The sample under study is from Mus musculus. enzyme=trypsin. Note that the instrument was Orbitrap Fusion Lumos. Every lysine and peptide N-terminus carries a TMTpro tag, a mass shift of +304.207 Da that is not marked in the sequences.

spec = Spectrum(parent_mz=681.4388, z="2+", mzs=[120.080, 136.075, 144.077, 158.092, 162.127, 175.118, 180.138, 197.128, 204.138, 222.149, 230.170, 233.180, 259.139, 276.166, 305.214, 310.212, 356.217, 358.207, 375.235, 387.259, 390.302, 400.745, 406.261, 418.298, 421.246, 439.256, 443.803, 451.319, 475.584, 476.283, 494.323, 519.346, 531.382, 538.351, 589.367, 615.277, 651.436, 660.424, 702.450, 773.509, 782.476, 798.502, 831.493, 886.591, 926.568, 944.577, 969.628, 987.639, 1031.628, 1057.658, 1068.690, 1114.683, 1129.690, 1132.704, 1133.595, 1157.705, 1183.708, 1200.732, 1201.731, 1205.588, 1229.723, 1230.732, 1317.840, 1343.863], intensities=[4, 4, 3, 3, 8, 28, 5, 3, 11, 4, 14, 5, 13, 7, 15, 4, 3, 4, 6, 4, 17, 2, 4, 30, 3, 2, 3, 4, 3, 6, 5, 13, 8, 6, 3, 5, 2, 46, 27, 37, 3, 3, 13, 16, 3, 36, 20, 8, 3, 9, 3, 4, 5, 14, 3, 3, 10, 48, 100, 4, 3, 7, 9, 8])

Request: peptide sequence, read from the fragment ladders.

The precursor's neutral mass is 1360.863 Da, given m/z 681.4388 and charge 2+.

y series, C-terminal end first, starting from the mass of water plus a proton (19.018):
y1 175.118: +156.100 = R
y2 276.166: +101.048 = T
y3 375.235: +99.069 = V
y4 476.283: +101.048 = T
y5 589.367: +113.084 = L/I
y6 702.450: +113.083 = L/I
y7 831.493: +129.043 = E
y8 944.577: +113.084 = L/I
How far from the last y ion to MH+? 417.29 = L/I with the terminal +304.21

With a proton (1.007) as the starting point, the b ladder from the N-terminus reads:
b1 418.298: +417.291 = L/I with the terminal +304.21
b2 531.382: +113.084 = L/I
b3 660.424: +129.042 = E
b4 773.509: +113.085 = L/I
b5 886.591: +113.082 = L/I
b6 987.639: +101.048 = T
From the end of the b ladder to the whole peptide (MH+, less water): 356.22 = a stretch of undetermined residues

The spectrum is assigned to ILELLTVTR, calculated mass 1360.861 Da. The steps do not tell L from I, so the letters chosen there are not shown by the ladders.

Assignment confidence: high
Interpreted peaks:
660.424,b3+
773.509,b4+
944.577,y8+
418.298,b1+
175.118,y1+
702.450,y6+
969.628,b6-H2O+
390.302,a1+
886.591,b5+
305.214,tag ion
831.493,y7+
259.139,y2-NH3+
531.382,b2+
987.639,b6+
276.166,y2+
476.283,y4+
375.235,y3+
358.207,y3-NH3+
158.092,y1-NH3+
356.217,internal-LEL
589.367,y5+
926.568,y8-H2O+
1068.690,b7-H2O+